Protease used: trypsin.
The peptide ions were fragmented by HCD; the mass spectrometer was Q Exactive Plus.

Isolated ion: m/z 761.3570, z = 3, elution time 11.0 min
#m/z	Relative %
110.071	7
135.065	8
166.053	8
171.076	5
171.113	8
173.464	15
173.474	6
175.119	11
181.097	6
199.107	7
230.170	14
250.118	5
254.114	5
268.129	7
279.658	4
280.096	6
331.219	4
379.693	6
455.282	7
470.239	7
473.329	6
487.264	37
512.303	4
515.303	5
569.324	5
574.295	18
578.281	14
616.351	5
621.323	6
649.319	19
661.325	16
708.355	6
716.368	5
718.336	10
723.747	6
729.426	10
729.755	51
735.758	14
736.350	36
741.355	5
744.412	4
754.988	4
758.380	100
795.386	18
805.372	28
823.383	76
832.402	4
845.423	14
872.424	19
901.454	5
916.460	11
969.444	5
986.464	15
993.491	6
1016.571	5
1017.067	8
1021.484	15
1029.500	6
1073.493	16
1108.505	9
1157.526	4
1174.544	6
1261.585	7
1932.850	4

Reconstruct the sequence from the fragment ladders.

The neutral mass calculated from the precursor m/z 761.3570 and charge 3+ is 2281.049 Da.

From the C-terminus, the y series, with water plus one proton (19.018) as its origin:
y1 175.119: +156.101 = R
y(n) 487.264: +312.145 = an open gap
y(n) 574.295: +87.031 = S
y(n) 661.325: +87.030 = S
y(n) 758.380: +97.055 = P
y(n) 872.424: +114.044 = N
y(n) 986.464: +114.040 = N
y(n) 1073.493: +87.029 = S
y(n) 1174.544: +101.051 = T
y(n) 1261.585: +87.041 = S
Subtract the last y ion from the whole peptide (MH+): 1020.47 = an open gap

For the b series, read from the N-terminus and start from a proton (1.007):
b(n) 578.281: +577.274 = an open gap
b(n) 649.319: +71.038 = A
b(n) 736.350: +87.031 = S
b(n) 823.383: +87.033 = S
b(n) 1021.484: +198.101 = a gap (could be P + T, in either order)
b(n) 1108.505: +87.021 = S

Partial sequence: [577.274 Da]ASS[198.101 Da]STSNNPSS[312.145 Da]R.

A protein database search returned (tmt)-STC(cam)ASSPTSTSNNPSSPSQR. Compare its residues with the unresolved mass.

577.274 Da is (tmt)-STC(cam), whose residues add up to 577.273.
198.101 Da is PT, whose residues add up to 198.100.
312.145 Da is PSQ, whose residues add up to 312.143.
The peptide's calculated mass is 2281.044 Da.

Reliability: very high, 99%
Fragment matches: [(175.119, "y(1)"), (487.264, "y(4)"), (574.295, "y(5)"), (661.325, "y(6)"), (758.380, "y(7)"), (379.693, "y(7)++"), (872.424, "y(8)"), (986.464, "y(9)"), (1073.493, "y(10)"), (1174.544, "y(11)"), (1261.585, "y(12)"), (578.281, "b(3)"), (649.319, "b(4)"), (736.350, "b(5)"), (823.383, "b(6)"), (1021.484, "b(8)"), (1108.505, "b(9)"), (470.239, "y(4)-NH3"), (741.355, "y(7)-NH3"), (969.444, "y(9)-NH3"), (1157.526, "y(11)-NH3"), (718.336, "b(5)-H2O"), (805.372, "b(6)-H2O"), (621.323, "a(4)"), (708.355, "a(5)"), (795.386, "a(6)"), (993.491, "a(8)"), (171.113, "internal PT-CO"), (181.097, "internal PT-H2O"), (199.107, "internal PT"), (230.170, "cleaved tag")]